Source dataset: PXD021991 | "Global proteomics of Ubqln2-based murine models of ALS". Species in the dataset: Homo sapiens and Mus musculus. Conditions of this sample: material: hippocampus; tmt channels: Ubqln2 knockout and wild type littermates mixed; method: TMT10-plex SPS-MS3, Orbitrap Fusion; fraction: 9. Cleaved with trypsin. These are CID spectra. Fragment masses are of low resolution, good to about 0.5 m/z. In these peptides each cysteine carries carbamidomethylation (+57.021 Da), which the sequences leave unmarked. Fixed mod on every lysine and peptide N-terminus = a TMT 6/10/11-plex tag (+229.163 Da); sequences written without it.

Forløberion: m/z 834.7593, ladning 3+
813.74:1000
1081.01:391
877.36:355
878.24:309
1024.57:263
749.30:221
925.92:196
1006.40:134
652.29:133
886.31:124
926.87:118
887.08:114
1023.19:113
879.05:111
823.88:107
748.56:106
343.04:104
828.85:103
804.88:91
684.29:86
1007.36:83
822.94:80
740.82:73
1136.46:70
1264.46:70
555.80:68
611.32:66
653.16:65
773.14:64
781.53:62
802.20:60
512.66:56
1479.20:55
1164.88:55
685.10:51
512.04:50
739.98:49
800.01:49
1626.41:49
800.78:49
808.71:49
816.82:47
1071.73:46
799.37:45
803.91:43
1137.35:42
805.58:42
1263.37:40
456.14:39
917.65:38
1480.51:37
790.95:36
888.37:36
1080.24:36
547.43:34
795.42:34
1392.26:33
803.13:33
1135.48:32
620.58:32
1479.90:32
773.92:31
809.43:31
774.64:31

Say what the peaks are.
mz,ion
343.04,y3 +PAR
456.14,y4 +L
652.29,y6 +PV
877.36,y8 +PQ
1006.40,y9 +E
1135.48,y10 +E
808.71,y14(2+)
773.14,b4
886.31,b5 +I
555.80,b7(2+) +HS
684.29,b9(2+) +EQ
749.30,b10(2+) +E
813.74,b11(2+) +E
925.92,b13(2+) +PQ
1081.01,b16(2+) +PVL
828.85,parent-H2O(3+)
653.16,y6 M+1
1007.36,y9 M+1

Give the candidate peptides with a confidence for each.
  WENNIHSEQEEPQPVLPAR - 99%

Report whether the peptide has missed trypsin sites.
Count: 0.